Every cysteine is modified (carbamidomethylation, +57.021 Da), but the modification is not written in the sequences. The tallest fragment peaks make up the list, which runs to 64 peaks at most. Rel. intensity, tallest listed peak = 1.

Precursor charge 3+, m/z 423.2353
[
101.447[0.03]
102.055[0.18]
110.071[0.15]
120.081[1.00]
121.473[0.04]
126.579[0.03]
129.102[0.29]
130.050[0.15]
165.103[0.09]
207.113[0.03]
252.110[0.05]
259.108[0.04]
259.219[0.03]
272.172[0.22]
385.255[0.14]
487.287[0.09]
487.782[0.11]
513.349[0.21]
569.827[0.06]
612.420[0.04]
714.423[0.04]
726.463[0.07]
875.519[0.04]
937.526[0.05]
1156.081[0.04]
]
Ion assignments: y2 = 272.172 | y3 = 385.255 | y4 = 513.349 | y5 = 612.420 | y6 = 726.463 | y9^2 = 569.827 | b1 = 130.050 | y8-NH3^2 = 487.782 | b2-H2O = 259.108 | a1 = 102.055 | internal-HN = 252.110 | imm. H = 110.071 | imm. F = 120.081
Putative peptide: [+42.0106]-SFQHNVKLPR (confidence 99%)
Modified residues: acetylation on the N-terminus | Formula: C57H90N18O15 | Error: +0.6 ppm | Backbone bonds with an ion: 6 of 9 | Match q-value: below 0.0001 | Protein: Putative RNA-binding protein containing KH domain (NVIE_017370, A0A060HHD5) | Residues: 2-11 | Precursor neutral mass: 1266.684 Da | Order not shown by the fragments: F2-H4, P9-R10

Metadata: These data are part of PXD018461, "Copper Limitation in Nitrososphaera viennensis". Organism of origin: Nitrososphaera viennensis EN76. Conditions of this sample: strain: EN76; material: cells; treatment: copper limitation (TETA chelator); time: 13 days; extract: TRIzol protein extract. Proteolysis was carried out with trypsin. The instrument used was Q Exactive Plus. Fragments with a clear isotope pattern were recalculated as singly charged ions.